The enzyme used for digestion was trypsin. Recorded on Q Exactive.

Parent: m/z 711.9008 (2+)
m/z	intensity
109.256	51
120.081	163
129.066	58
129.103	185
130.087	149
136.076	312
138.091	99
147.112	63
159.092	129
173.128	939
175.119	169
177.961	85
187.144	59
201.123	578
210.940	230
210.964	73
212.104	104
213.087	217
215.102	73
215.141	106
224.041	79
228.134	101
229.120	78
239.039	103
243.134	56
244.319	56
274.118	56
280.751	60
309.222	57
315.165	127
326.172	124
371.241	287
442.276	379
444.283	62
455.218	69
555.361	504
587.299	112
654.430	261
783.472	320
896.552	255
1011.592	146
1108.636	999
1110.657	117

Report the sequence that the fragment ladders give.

The precursor is at m/z 711.9008, its charge is 2+, and its neutral mass is 1421.787 Da.

y ions: C-terminus first, starting mass water plus a proton (19.018):
y1 175.119: +156.101 = R
y3 371.241: +196.122 = possibly P + V (order not shown)
y4 442.276: +71.035 = A
y5 555.361: +113.085 = L/I
y6 654.430: +99.069 = V
y7 783.472: +129.042 = E
y8 896.552: +113.080 = L/I
y9 1011.592: +115.040 = D
y10 1108.636: +97.044 = P
Step from the final y ion to the whole peptide (MH+): 314.16 = possibly K + W (order not shown)

Starting from a proton (1.007), the b series reads from the N-terminus:
b2 201.123: +200.116 = possibly L/I + S, or T + V (order not shown)
b3 315.165: +114.042 = N

Combined: [gap 200.116]NPDLEVLA[gap 196.122]R. These steps give only the mass of each gap. Each L may be isoleucine.

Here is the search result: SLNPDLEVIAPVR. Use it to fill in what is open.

200.116 = SL (calculated 200.116)
196.122 = PV (calculated 196.121)
The whole peptide comes to 1421.788 Da, against 1421.787 measured.

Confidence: 99%
Labelled peaks:
1108.636	y10
173.128	a2
201.123	b2
555.361	y5
442.276	y4
783.472	y7
371.241	y3
654.430	y6
896.552	y8
213.087	int PD
175.119	y1
1011.592	y9
315.165	b3
326.172	int PDL
215.141	int LE-CO
212.104	int NP
228.134	int LN
229.120	int DL
243.134	int LE